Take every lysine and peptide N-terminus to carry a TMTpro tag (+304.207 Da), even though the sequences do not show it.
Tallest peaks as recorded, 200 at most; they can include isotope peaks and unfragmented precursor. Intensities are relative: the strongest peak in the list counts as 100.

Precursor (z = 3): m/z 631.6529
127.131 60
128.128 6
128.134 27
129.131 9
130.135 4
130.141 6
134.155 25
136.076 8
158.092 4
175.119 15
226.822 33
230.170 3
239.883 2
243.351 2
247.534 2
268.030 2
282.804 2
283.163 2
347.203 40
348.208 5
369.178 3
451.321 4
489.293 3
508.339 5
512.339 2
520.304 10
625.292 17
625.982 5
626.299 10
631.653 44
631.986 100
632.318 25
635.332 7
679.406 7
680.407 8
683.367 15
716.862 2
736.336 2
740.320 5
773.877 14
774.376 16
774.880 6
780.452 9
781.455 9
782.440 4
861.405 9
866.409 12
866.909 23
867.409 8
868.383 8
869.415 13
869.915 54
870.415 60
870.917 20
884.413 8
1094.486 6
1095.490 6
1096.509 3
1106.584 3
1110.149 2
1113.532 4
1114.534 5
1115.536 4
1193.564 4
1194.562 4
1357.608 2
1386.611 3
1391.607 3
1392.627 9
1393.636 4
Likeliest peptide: TNYVSRQDYDTAR (98%)
PTMs: only the fixed ones
Formula: C74[13C]7H126N22[15N]2O28
Monoisotopic mass: 1891.9349 Da
Precursor mass error: +1.0 ppm
Cleavages seen: 8 of 12
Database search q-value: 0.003
Stretches of unproven order: T1-N2, S5-R6, Y9-D10, T11-A12
Assigned peaks: 127.131 is reporter ion | 128.128 is reporter ion | 128.134 is reporter ion | 129.131 is reporter ion | 130.135 is reporter ion | 130.141 is reporter ion | 134.155 is reporter ion | 136.076 is immonium Y | 158.092 is y1-NH3 | 175.119 is y1 | 347.203 is y3 | 348.208 is y3 iso1 | 520.304 is b2 | 625.292 is y5 | 625.982 is precursor-NH3+++ | 626.299 is y5 iso1 | 631.653 is precursor+++ | 683.367 is b3 | 740.320 is y6 | 773.877 is b10++ | 774.376 is b10++ iso1 | 774.880 is b10++ iso2 | 782.440 is b4 | 868.383 is y7 | 1094.486 is y9-NH3 | 1095.490 is y9-NH3 iso1

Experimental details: Proteolysis: trypsin. Instrument of acquisition: Orbitrap Fusion Lumos.